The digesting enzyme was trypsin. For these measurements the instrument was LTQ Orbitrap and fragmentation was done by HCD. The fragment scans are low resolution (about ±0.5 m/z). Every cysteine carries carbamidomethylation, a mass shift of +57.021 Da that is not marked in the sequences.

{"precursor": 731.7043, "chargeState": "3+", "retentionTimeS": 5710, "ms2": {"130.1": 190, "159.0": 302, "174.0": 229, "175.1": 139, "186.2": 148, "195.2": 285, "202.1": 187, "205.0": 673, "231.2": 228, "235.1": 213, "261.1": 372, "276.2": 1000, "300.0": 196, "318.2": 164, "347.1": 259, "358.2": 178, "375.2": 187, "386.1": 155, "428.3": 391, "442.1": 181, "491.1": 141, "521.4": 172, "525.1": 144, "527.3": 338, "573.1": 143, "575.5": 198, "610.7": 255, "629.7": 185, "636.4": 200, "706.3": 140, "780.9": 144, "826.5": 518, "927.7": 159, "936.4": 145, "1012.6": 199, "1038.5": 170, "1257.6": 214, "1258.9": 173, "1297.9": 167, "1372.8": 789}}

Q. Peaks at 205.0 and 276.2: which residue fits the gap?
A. Spacing 71.2 -> alanine (A), residue mass 71.0.

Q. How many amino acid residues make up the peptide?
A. Residues: 21.

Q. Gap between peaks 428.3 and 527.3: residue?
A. The gap is 99.0, which matches valine (V), residue mass 99.1.

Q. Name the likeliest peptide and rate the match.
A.
1. FGAVFLWDTGSSVGEIVGHSK: very strong, 99%

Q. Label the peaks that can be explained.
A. 186.2 is y3++ | 428.3 is y4 | 527.3 is y5 | 826.5 is y8 | 1012.6 is y10 | 1257.6 is y13 | 629.7 is y13++ | 1372.8 is y14 | 205.0 is b2 | 276.2 is b3 | 375.2 is b4 | 936.4 is b8 | 130.1 is y1-NH3 | 358.2 is b4-NH3 | 159.0 is Imm-W